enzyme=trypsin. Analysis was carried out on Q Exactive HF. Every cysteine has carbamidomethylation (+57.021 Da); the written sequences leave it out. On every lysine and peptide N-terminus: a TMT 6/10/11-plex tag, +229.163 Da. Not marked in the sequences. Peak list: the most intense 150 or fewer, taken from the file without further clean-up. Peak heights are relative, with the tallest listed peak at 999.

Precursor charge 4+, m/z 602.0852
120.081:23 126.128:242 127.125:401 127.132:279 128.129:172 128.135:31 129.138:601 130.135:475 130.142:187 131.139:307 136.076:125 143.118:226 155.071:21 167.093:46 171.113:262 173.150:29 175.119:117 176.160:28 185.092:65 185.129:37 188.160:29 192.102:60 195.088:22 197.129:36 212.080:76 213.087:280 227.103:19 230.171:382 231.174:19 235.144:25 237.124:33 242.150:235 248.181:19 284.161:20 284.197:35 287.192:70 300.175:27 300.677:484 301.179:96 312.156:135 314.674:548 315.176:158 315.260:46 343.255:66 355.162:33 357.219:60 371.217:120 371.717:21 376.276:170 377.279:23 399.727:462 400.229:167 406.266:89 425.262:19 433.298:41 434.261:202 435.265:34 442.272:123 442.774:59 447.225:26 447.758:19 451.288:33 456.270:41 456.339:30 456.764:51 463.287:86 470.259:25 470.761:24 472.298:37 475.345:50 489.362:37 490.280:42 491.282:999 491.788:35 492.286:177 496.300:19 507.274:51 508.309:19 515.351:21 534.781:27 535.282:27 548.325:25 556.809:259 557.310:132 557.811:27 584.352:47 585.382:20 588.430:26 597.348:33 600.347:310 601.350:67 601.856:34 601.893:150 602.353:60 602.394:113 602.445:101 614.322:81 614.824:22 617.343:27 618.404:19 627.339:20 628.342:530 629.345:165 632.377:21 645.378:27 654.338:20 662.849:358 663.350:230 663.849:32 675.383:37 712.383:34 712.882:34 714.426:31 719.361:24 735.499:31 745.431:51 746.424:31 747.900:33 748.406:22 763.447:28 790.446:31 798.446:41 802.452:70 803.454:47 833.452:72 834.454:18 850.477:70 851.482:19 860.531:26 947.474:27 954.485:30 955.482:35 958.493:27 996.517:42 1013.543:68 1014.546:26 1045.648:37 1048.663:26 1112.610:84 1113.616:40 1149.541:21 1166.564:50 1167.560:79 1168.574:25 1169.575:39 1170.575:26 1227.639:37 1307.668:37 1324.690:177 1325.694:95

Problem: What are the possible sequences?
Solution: GFGHIGIAVPDVYSACKR 0.99

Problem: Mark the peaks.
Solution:
imm. F: 120.081
reporter: 126.128
reporter: 127.125
reporter: 127.132
reporter: 128.129
reporter: 128.135
reporter: 129.138
reporter: 130.135
reporter: 130.142
reporter: 131.139
imm. Y: 136.076
int(IG-CO): 143.118
int(GH-CO): 167.093
int(IG): 171.113
y1: 175.119
int(PD-CO): 185.092
int(IA): 185.129
int(GH): 195.088
int(VP): 197.129
int(PD): 213.087
cleaved tag: 230.171
cleaved tag iso1: 231.174
int(GIA): 242.150
y5^3: 284.161
int(IGI): 284.197
b1: 287.192
int(VPD): 312.156
b4^2: 314.674
b4^2 iso1: 315.176
b5^2: 371.217
b5^2 iso1: 371.717
b6^2: 399.727
b6^2 iso1: 400.229
a2: 406.266
b2: 434.261
b2 iso1: 435.265
b7^2: 456.270
a3: 463.287
b3: 491.282
b3 iso1: 492.286
y6^2: 507.274
y2-NH3: 515.351
y7^2: 556.809
y7^2 iso1: 557.310
y7^2 iso2: 557.811
a4: 600.347
a4 iso1: 601.350
y8^2: 614.322
y8^2 iso1: 614.824
b4: 628.342
b4 iso1: 629.345
y9-NH3^2: 654.338
y9^2: 662.849
y9^2 iso1: 663.350
y9^2 iso2: 663.849
y3-NH3: 675.383
y10^2: 712.383
y10^2 iso1: 712.882
y4-H2O: 745.431
y4-NH3: 746.424
y11^2: 747.900
y11^2 iso1: 748.406
y4: 763.447
b6: 798.446
y5-NH3: 833.452
y5-NH3 iso1: 834.454
y5: 850.477
y5 iso1: 851.482
y6-NH3: 996.517
y6: 1013.543
y6 iso1: 1014.546
y7: 1112.610
y7 iso1: 1113.616
y8: 1227.639
y9-NH3: 1307.668
y9: 1324.690
y9 iso1: 1325.694

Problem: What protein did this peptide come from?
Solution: Lactoylglutathione lyase (Glo1, Q9CPU0), residues 124 to 141.